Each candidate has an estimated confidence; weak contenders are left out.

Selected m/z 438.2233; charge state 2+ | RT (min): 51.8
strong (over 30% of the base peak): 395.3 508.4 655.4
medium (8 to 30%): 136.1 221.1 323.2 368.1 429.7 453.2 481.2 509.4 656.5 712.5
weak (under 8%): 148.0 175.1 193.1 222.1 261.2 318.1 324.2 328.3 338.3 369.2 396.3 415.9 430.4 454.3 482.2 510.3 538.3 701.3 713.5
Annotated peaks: 175.1: y1; 338.3: y2; 395.3: y3; 508.4: y4; 655.4: y5; 328.3: y5^2; 712.5: y6; 221.1: b2; 368.1: b3; 481.2: b4; 538.3: b5; 701.3: b6; 193.1: a2; 453.2: a4; 369.2: b3+i; 396.3: y3+i; 482.2: b4+i; 509.4: y4+i; 656.5: y5+i; 713.5: y6+i
Plausible peptides: {"YGFLGYR": 0.99}
Formula: C43H58N10O10
Precursor mass error: -1.9 ppm
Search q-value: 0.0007
Measured neutral mass: 874.432 Da

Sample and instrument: The sample originates from Bacteroides thetaiotaomicron. Sample details: strain: 3731. The protein sample was treated with trypsin for digestion. For these measurements the instrument was LTQ Orbitrap Classic and fragmentation was done by CID. Fragment tolerance: 0.5 m/z.